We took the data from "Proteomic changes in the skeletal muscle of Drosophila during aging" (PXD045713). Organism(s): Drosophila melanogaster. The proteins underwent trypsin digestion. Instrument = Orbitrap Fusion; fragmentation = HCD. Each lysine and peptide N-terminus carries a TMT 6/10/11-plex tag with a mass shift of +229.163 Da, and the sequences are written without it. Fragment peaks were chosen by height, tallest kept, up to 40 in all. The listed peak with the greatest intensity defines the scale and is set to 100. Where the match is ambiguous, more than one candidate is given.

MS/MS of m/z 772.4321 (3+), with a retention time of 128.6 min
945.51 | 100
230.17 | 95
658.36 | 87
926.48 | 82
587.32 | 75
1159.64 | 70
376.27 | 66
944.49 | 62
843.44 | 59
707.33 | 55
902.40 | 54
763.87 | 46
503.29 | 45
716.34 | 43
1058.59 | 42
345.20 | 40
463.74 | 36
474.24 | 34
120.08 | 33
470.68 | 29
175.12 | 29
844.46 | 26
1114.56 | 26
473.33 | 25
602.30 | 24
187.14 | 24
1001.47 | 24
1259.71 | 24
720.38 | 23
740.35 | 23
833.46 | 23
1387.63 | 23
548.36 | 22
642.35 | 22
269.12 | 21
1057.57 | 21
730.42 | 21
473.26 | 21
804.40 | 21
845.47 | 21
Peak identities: 175.12 = y1+ | 230.17 = cleaved tag | 473.26 = y9++ | 474.24 = b2+ | 503.29 = y5+ | 587.32 = b3+ | 658.36 = b4+ | 730.42 = y7+ | 843.44 = b6+ | 844.46 = y8+ | 926.48 = b7-H2O+ | 944.49 = b7+ | 945.51 = y9+ | 1057.57 = b8+ | 1058.59 = y10+ | 1159.64 = y11+
Proposed sequence: EDLANATLVTITNNIGSIAR [confident]
Modifications: only the fixed ones; Elemental formula: C96[13C]4H172N27[15N]O34; Explained intensity: 54%; Cleavages seen: 13 of 19; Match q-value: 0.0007